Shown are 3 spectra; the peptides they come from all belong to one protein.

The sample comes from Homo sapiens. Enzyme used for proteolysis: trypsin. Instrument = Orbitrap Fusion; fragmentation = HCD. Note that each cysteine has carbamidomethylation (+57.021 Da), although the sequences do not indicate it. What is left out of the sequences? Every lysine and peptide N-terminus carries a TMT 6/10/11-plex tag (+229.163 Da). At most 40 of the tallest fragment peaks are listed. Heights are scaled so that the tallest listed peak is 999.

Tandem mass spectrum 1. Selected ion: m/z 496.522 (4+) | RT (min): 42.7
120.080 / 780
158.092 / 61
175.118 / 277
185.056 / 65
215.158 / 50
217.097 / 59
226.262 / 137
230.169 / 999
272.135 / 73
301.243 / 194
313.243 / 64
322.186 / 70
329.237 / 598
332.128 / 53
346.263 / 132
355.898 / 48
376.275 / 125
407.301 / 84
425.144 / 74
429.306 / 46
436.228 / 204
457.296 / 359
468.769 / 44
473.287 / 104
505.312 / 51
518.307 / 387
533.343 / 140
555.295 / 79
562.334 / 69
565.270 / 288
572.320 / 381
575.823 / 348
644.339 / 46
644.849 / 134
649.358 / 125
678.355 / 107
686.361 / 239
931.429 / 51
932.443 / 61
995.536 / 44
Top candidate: VQDNFDKIEFNR
Confidence: confident
Matched peaks:
y1: 175.12
y3: 436.23
y4: 565.27
y5: 678.36
y6^2: 518.31
y7^2: 575.82
y8^2: 649.36
b1: 329.24
b2: 457.30
b3: 572.32
b4: 686.36
y1-NH3: 158.09
y2-NH3: 272.14
b3-NH3: 555.30
b6-NH3: 931.43
b7-NH3^2: 644.85
a1: 301.24
a2: 429.31
internal-DK: 473.29
imm. F: 120.08
cleaved tag: 230.17

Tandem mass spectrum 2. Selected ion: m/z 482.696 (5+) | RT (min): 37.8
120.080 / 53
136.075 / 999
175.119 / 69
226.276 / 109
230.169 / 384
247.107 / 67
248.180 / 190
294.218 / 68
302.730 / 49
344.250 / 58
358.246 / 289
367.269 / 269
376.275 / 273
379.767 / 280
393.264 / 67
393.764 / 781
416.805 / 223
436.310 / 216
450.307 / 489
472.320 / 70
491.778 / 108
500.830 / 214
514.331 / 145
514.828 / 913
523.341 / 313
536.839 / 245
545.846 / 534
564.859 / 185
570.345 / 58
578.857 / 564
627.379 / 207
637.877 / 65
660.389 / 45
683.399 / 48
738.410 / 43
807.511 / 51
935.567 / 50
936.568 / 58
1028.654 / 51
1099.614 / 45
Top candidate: KQALEQYEEVKK
Confidence: confident
Matched peaks:
y1: 376.28
y2^2: 367.27
y3^2: 416.81
y5^2: 545.85
y6^2: 627.38
b1^2: 294.22
b2^2: 358.25
b3^2: 393.76
b4^2: 450.31
b5: 1028.65
b5^2: 514.83
b6^2: 578.86
b7^2: 660.39
y4-H2O^2: 472.32
y5-H2O^2: 536.84
b6-NH3^2: 570.35
imm. Y: 136.08
cleaved tag: 230.17

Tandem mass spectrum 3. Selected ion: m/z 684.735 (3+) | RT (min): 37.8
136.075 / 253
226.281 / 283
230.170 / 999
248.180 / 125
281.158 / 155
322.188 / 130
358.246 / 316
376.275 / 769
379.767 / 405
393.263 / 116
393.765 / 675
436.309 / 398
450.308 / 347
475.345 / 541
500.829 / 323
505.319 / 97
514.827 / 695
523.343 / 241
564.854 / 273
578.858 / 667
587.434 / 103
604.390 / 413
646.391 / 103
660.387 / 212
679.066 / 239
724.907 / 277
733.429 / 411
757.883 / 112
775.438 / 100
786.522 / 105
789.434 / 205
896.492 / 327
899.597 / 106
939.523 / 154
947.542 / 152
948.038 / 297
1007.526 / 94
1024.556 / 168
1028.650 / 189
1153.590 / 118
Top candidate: KQALEQYEEVK
Confidence: confident
Matched peaks:
y1: 376.28
y2: 475.35
y3: 604.39
y4: 733.43
y5: 896.49
y6: 1024.56
y7: 1153.59
b1: 587.43
b2^2: 358.25
b3: 786.52
b3^2: 393.77
b4: 899.60
b4^2: 450.31
b5: 1028.65
b5^2: 514.83
b6^2: 578.86
b7^2: 660.39
b8^2: 724.91
b9^2: 789.43
y6-NH3: 1007.53
precursor-NH3^3: 679.07
imm. Y: 136.08
cleaved tag: 230.17

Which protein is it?
Switch-associated protein 70 (SWAP70, Q9UH65).

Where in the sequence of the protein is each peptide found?
VQDNFDKIEFNR (81-92), KQALEQYEEVK (511-521), KQALEQYEEVKK (511-522).

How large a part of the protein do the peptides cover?
covered=24; length=585 residues; coverage=4%